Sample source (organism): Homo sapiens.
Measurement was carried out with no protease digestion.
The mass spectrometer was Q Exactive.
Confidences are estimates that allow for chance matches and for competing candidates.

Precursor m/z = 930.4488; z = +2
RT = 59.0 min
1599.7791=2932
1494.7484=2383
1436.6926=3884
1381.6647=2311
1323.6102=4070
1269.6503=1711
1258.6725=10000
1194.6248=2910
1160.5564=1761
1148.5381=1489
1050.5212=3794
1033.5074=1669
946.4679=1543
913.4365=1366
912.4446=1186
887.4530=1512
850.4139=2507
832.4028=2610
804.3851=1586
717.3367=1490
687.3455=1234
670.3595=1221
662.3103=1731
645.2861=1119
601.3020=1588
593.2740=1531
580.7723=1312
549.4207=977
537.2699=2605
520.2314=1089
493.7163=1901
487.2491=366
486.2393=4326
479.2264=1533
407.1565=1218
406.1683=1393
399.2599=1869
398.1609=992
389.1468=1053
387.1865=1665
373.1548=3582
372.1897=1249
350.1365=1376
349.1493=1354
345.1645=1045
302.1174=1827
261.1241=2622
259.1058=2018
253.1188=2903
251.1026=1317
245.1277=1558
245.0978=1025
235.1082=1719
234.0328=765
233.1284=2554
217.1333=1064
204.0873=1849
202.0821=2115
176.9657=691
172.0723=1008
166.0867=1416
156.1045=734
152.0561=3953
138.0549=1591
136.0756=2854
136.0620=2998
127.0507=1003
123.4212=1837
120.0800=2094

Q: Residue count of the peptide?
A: Peptide length = 17 residues.

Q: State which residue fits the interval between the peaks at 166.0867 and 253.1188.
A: The spacing comes out at 87.0321. That corresponds to serine (S), residue mass 87.0320.

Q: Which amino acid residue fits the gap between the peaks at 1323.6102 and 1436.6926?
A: The spacing comes out at 113.0824. That corresponds to leucine or isoleucine (L/I), residue mass 113.0841.

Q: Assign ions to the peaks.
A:
120.0800: imm. F
136.0756: imm. Y
166.0867: y1
172.0723: int GN
202.0821: int NS
217.1333: int PF-CO
233.1284: a2
235.1082: y2-H2O
245.1277: int PF
253.1188: y2
259.1058: int GNS
261.1241: b2
349.1493: y3-H2O
350.1365: y3-NH3
372.1897: int NKE
387.1865: int ESIG
406.1683: y4-H2O
407.1565: y4-NH3
479.2264: b4
520.2314: y5-NH3
537.2699: y5
593.2740: b5
662.3103: b12^2
687.3455: int PFANKE
804.3851: b15^2
832.4028: b7-H2O
850.4139: b7
1033.5074: b9-NH3
1050.5212: b9
1323.6102: b12
1381.6647: y13
1436.6926: b13
1599.7791: y15

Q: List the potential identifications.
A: YPFANKESIGSELGNSF (prob. 99%)

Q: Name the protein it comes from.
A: Zinc finger MYM-type protein 4 (ZMYM4, Q5VZL5), residues 227 to 243.

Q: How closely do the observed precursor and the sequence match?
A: The theoretical m/z is 930.4441, which gives an error of +5.0 ppm.

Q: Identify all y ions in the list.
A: y1, y2, y5, y13 and y15.

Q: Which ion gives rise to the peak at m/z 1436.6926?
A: m/z: 1436.6926 | Ion: b13 | Description: the first 13 residues (YPFANKESIGSEL), charge 1+